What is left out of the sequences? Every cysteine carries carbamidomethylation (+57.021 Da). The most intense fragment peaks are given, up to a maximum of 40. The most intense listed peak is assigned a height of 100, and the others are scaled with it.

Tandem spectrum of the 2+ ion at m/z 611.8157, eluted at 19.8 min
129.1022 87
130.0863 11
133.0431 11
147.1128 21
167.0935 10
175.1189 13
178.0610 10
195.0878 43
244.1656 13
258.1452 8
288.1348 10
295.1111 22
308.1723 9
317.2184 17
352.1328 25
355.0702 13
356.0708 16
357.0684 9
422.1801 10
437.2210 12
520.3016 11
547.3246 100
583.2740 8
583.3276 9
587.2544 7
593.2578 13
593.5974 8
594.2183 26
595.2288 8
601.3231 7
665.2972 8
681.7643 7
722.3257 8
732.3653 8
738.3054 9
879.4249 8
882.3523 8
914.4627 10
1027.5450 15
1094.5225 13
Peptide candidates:
  GHLENNPALEK with an M+1 precursor (0.90)
Modified residues: none
Elemental formula: C52H84N16O18
Theoretical neutral mass: 1220.6149 Da
Share of listed intensity explained: 35%
Measured neutral mass: 1221.617 Da (M+1 peak)
Residues whose order the peaks leave open: G1-H2, P7-E10
Peak labels: 147.1128 = y1, 914.4627 = y8, 1027.5450 = y9, 195.0878 = b2, 308.1723 = b3, 437.2210 = b4, 665.2972 = b6, 129.1022 = y1-H2O, 130.0863 = y1-NH3, 258.1452 = y2-H2O, 167.0935 = a2

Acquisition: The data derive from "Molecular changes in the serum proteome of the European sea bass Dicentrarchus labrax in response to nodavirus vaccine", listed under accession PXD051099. This sample is of Dicentrarchus labrax origin. Sample conditions: material: blood serum. The peptides result from digestion with trypsin. Mass spectrometer used: Orbitrap Exploris 480.